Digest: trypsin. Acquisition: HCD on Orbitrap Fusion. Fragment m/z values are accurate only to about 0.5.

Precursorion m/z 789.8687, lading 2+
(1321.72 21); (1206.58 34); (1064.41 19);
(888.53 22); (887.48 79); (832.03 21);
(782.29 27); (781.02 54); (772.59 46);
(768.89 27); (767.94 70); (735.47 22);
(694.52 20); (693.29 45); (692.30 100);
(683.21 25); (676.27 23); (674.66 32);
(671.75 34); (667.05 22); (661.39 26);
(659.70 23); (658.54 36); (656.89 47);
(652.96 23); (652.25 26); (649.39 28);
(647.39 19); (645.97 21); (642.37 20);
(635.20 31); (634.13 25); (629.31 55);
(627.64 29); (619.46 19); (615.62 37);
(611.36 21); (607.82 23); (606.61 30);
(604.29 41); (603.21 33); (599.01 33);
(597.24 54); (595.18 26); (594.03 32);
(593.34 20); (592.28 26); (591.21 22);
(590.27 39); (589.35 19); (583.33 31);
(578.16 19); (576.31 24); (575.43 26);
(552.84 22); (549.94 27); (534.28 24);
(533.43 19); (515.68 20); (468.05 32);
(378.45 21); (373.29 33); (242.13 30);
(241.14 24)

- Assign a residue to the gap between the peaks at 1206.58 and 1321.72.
  Gap: 115.14 | Match: aspartate (D) | Residue mass: 115.03

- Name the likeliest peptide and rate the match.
  TRDLGGTADTQAC(cam)GR
Reliability: 99%
Also possible: none found

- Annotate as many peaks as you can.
  y6 = 692.30, b9 = 887.48, prec-H2O 2+ = 781.02, b8 = 772.59, y6 iso1 = 693.29, y12 = 1206.58, b3 = 373.29, b6-NH3 = 583.33, y13 2+ = 661.39, b2-NH3 = 241.14, b9 iso1 = 888.53, y13 = 1321.72